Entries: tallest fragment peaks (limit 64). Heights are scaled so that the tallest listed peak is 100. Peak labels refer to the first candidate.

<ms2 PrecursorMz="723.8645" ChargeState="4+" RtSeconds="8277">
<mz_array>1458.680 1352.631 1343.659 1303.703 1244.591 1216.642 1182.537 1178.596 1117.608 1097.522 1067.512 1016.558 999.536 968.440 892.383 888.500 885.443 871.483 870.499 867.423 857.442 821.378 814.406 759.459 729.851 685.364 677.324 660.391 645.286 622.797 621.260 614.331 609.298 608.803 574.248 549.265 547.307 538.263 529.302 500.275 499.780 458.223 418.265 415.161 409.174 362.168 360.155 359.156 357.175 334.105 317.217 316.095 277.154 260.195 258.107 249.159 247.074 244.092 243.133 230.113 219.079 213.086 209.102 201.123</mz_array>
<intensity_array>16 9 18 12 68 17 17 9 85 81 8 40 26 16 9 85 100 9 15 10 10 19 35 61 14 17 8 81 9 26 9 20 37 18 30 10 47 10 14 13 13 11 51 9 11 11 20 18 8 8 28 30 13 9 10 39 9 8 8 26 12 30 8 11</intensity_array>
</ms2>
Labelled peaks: 260.195 y2 | 317.217 y3 | 418.265 y4 | 547.307 y5 | 660.391 y6 | 759.459 y7 | 888.500 y8 | 1016.558 y9 | 1117.608 y10 | 1303.703 y12 | 277.154 b2 | 614.331 b5 | 685.364 b6 | 814.406 b7 | 885.443 b8 | 1097.522 b10 | 549.265 b10^2+ | 1244.591 b11 | 622.797 b11^2+ | 1343.659 b12 | 1458.680 b13 | 729.851 b13^2+ | 201.123 y4-NH3^2+ | 529.302 y5-H2O | 999.536 y9-NH3 | 499.780 y9-H2O^2+ | 500.275 y9-NH3^2+ | 249.159 a2 | 209.102 internal-HA | 213.086 internal-PD | 219.079 internal-MS | 230.113 internal-TQ | 243.133 internal-LE | 247.074 internal-DM | 258.107 internal-QE | 316.095 internal-DMS-H2O | 334.105 internal-DMS | 357.175 internal-QEV | 359.156 internal-TQE | 360.155 internal-PDF | 362.168 internal-DFV | 458.223 internal-VTQE | 574.248 internal-PDFVD
Hits:
1. YLSIHAEAPDFVDMSVTQEVLETGIK - 99%
Modified residues: none | Precursor error: +0.9 ppm | Share of listed intensity explained: 83% | Bonds covered: 19 of 25 | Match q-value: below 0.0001 | Protein match: ATP synthase subunit beta (Q6PTH6) | Location: 86-111 | Measured neutral mass: 2891.429 Da | Stretches of unproven order: Y1-L2, S3-H5, P9-D10, S15-V16, I25-K26

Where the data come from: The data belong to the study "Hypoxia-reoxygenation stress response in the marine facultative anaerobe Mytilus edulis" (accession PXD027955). The biological source of the sample is Mytilus edulis. Sample conditions: material: digestive gland mitochondria; extract: phosphoprotein enrichment; treatment: hypoxia-reoxygenation (10 min anoxia, 15 min reoxygenation). Enzyme used for proteolysis: trypsin. Instrument: Q Exactive.